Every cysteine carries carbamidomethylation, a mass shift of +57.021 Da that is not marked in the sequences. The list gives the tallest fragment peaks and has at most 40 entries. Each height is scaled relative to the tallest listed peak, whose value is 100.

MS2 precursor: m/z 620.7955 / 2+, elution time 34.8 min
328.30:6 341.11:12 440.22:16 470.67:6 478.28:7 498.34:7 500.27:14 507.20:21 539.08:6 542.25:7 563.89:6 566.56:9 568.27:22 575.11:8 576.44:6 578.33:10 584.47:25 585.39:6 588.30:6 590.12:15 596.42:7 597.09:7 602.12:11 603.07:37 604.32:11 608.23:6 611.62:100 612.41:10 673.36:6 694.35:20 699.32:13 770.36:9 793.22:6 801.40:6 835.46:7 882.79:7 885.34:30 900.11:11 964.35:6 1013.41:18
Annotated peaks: y2 at 341.11, y3 at 440.22, y4 at 568.27, y5 at 699.32, y6 at 770.36, y7 at 885.34, y8 at 1013.41, y8^2 at 507.20, y9^2 at 563.89, b5 at 542.25, b6 at 673.36, b7 at 801.40, a3 at 328.30, parent-18^2 at 611.62
Proposed sequence: NLQDAMQVCR[+6.0201]
Posterior probability: 0.99
Mods: a heavy SILAC label on R10; Formula: C42[13C]6H83N17O17S2; Calculated mass: 1239.5796 Da; Cleavages seen: 8 of 9; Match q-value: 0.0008; Species: Mus musculus; Measured neutral mass: 1239.576 Da

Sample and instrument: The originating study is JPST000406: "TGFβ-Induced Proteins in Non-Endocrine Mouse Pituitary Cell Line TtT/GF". In terms of species, the sample is from Mus musculus. Sample conditions: strain: TtT/GF; material: cultured cells; silac mix: vehicle (light) and TGFβ (heavy); fraction: fraction 10. The protease used was trypsin. Data acquired on LTQ Orbitrap. Low-resolution MS/MS; allow 0.5 m/z on fragment masses.